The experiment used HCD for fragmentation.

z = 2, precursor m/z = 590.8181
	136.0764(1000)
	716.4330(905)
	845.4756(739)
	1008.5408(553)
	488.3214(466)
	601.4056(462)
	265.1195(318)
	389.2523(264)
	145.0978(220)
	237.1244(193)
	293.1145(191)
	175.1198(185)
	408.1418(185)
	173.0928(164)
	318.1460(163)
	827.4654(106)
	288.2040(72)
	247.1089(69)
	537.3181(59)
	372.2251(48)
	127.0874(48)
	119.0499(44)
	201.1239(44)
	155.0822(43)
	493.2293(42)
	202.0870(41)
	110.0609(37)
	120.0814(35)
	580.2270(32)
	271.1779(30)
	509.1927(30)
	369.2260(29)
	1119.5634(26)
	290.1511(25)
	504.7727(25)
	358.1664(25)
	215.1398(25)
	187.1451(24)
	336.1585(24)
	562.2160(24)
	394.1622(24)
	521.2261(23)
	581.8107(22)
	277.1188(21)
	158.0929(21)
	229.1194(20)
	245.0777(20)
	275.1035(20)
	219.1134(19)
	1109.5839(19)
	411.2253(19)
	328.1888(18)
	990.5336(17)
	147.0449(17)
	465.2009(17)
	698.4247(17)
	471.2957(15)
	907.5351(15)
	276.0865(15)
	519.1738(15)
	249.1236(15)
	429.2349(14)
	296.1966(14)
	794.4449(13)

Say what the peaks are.
136.08 (Y immonium), 145.10 (a_2), 155.08 (b_2-H2O), 158.09 (y_1-NH3), 173.09 (b_2), 175.12 (y_1), 187.15 (internal TL-CO), 201.12 (internal VT), 215.14 (internal TL), 229.12 (internal DI), 237.12 (internal TY-CO), 245.08 (internal ED), 247.11 (internal TY-H2O), 265.12 (internal TY), 271.18 (y_2-NH3), 275.10 (internal YE-H2O), 288.20 (y_2), 293.11 (internal YE), 318.15 (b_3-H2O), 328.19 (internal DIV), 336.16 (b_3), 372.23 (y_3-NH3), 389.25 (y_3), 394.16 (internal TYE), 408.14 (internal YED), 429.23 (internal DIVT), 465.20 (b_4), 471.30 (y_4-NH3), 488.32 (y_4), 504.77 (y_8++), 509.19 (internal TYED), 521.23 (internal YEDI), 562.22 (b_5-H2O), 580.23 (b_5), 581.81 (precursor-H2O++), 601.41 (y_5), 698.42 (y_6-H2O), 716.43 (y_6), 827.47 (y_7-H2O), 845.48 (y_7), 990.53 (y_8-H2O), 1008.54 (y_8), 1109.58 (y_9)

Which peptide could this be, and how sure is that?
  ATYEDIVTLR - 0.99